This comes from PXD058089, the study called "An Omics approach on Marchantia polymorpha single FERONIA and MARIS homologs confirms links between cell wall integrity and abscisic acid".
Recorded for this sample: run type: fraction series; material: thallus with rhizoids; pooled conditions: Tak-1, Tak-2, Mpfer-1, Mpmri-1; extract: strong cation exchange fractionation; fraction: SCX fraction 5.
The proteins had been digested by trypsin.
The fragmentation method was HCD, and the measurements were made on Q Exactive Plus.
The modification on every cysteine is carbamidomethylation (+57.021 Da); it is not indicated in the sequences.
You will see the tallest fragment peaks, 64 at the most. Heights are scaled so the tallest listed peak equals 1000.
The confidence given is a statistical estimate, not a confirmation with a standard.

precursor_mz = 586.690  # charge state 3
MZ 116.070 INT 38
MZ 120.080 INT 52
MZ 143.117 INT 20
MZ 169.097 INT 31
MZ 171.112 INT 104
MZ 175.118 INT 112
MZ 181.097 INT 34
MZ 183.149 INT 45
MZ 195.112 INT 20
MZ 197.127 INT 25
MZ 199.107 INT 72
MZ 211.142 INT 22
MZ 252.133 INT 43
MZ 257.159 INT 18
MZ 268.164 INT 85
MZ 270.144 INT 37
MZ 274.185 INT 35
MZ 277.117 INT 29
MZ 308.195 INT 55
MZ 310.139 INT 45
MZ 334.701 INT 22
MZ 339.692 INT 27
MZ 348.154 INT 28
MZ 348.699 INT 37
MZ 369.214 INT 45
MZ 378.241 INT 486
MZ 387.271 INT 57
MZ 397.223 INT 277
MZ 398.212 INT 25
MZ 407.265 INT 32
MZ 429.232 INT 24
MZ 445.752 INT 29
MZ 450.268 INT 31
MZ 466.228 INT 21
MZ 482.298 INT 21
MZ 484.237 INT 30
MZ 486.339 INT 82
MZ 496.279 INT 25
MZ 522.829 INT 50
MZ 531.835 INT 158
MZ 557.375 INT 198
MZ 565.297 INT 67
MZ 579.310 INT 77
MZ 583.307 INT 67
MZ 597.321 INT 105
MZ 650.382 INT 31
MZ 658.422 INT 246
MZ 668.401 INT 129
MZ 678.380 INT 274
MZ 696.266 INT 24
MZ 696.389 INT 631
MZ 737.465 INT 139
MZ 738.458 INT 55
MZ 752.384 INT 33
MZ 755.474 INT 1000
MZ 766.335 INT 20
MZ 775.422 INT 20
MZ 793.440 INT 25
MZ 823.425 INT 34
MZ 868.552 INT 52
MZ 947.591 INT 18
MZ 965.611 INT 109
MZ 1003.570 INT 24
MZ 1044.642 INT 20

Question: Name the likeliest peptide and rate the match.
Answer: VPAVESLPPLPTAVLVR
Match probability: 99%

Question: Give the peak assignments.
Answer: 755.474 (y(7)), 696.389 (b(7)), 378.241 (y(7)²⁺), 678.380 (b(7)-H2O), 658.422 (y(6)), 557.375 (y(5)), 531.835 (y(10)²⁺), 737.465 (y(7)-H2O), 175.118 (y(1)), 965.611 (y(9)), 597.321 (internal-PAVESL), 171.112 (internal-AV), 268.164 (b(3)), 486.339 (y(4)), 199.107 (internal-PT), 565.297 (b(6)-H2O), 583.307 (b(6)), 387.271 (y(3)), 308.195 (internal-LPP), 868.552 (y(8)), 522.829 (y(10)-H2O²⁺), 369.214 (internal-PTAV), 183.149 (internal-LP-CO), 252.133 (internal-PTA-H2O), 270.144 (internal-PTA), 274.185 (y(2)), 181.097 (internal-PT-H2O), 169.097 (internal-PA), 484.237 (internal-PAVES), 496.279 (b(5)), 197.127 (b(2)), 793.440 (b(8)), 1003.570 (b(10)), 429.232 (internal-VESL), 211.142 (internal-LP), 482.298 (internal-PTAVL), 143.117 (internal-AV-CO), 195.112 (internal-PP), 1044.642 (y(10)-H2O), 257.159 (y(2)-NH3), 947.591 (y(9)-H2O)

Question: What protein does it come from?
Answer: BRO1 domain-containing protein (Mp_3g15580, A0AAF6B155), residues 332 to 348; number of other genes with the same peptide: 1.

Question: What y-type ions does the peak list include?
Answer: y1, y2, y3, y4, y5, y6, y7, y8, y9 and y10.

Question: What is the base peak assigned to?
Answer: The peak at m/z 755.474 is y(7): the last 7 residues (PTAVLVR), charge 1+.